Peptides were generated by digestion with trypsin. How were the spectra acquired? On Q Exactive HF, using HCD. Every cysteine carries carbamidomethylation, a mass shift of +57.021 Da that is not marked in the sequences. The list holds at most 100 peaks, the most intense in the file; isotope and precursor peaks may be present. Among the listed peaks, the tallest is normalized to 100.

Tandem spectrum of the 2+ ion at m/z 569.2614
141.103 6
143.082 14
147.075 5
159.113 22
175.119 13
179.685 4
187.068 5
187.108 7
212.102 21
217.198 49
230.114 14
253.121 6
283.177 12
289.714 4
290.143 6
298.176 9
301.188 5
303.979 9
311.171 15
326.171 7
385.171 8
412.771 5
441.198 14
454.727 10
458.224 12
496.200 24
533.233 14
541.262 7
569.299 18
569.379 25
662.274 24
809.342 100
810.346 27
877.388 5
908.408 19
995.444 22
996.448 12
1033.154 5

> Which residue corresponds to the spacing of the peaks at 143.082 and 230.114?
The separation is 87.032, consistent with serine (S) at residue mass 87.032.

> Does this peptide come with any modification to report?
Nope.

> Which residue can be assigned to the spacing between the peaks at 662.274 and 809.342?
Here the gap is 147.068, a match for phenylalanine (F) with its residue mass of 147.068.

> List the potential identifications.
AASVFENEDR
Reliability: very high, 99%

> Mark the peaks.
175.119 -> y1; 290.143 -> y2; 533.233 -> y4; 662.274 -> y5; 809.342 -> y6; 908.408 -> y7; 995.444 -> y8; 143.082 -> b2; 230.114 -> b3; 212.102 -> b3-18; 311.171 -> b4-18; 159.113 -> int(SV-28); 187.108 -> int(SV); 810.346 -> y6 M+1; 996.448 -> y8 M+1

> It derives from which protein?
Gamma-soluble NSF attachment protein (napgb, Q6DGJ7), residues 140 to 149.

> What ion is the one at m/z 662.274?
m/z 662.274 represents y5, namely the last 5 residues (ENEDR), charge 1+.